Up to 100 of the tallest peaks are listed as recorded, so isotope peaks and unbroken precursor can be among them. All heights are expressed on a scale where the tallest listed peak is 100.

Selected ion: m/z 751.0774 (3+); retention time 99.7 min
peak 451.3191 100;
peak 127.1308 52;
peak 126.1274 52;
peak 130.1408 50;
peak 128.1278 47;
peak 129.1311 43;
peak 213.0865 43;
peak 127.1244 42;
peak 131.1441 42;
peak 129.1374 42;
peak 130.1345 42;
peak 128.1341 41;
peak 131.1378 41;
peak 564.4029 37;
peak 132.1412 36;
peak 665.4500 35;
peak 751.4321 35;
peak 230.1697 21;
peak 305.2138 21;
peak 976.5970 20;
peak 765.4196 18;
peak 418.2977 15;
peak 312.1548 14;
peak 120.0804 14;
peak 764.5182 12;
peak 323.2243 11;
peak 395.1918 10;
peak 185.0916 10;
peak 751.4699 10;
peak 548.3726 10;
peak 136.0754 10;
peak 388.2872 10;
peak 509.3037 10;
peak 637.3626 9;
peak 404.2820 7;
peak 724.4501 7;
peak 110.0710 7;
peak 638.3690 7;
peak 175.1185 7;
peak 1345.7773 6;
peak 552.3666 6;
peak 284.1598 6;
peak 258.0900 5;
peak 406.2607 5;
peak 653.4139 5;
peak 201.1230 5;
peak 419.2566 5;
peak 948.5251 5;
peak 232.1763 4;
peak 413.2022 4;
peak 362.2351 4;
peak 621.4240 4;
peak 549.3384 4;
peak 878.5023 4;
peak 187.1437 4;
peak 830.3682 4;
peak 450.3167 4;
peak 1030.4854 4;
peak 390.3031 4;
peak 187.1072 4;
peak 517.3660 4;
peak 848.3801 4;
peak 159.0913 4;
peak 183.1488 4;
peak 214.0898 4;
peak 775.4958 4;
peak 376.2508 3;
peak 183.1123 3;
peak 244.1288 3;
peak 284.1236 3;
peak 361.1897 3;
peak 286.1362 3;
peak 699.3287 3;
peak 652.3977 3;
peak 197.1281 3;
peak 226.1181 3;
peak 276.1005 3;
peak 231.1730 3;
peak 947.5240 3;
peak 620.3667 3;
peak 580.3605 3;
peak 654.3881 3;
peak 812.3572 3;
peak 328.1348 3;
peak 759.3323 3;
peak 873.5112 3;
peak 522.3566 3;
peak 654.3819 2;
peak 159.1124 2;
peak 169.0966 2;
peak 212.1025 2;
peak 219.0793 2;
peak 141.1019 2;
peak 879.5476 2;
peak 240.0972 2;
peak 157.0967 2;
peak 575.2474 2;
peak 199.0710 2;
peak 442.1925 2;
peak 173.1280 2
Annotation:
y1: 451.3191
y2: 564.4029
y3: 665.4500
y4: 764.5182
y5: 879.5476
y6: 976.5970
b2: 219.0793
b3: 276.1005
b6: 575.2474
b9: 848.3801
y10-NH3²⁺: 637.3626
b3-H2O: 258.0900
b8-H2O: 759.3323
b9-H2O: 830.3682
b11-H2O: 1030.4854
internal GAP: 226.1181
internal SVG: 244.1288
internal APD: 284.1236
internal PDV: 312.1548
internal PDVT: 413.2022
whole tag: 305.2138
tag reporter: 126.1274
tag reporter: 127.1244
tag reporter: 127.1308
tag reporter: 128.1278
tag reporter: 128.1341
tag reporter: 129.1311
tag reporter: 129.1374
tag reporter: 130.1345
tag reporter: 130.1408
tag reporter: 131.1378
tag reporter: 131.1441
tag reporter: 132.1412
Candidate sequences: {"MSGIDATTALSVGAPDVTLK[TMTpro]": "99%"}
Monoisotopic mass: 2250.2102 Da | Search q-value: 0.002 | Organism: Mus musculus | Observed mass: 2250.210 Da

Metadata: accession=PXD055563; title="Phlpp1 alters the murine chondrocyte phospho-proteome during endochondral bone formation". Species of origin: Mus musculus. The sample: material: chondrocytes; extract: total protein (unenriched); fraction: 01. Digestion protease: trypsin. Spectrometer: Orbitrap Fusion Lumos.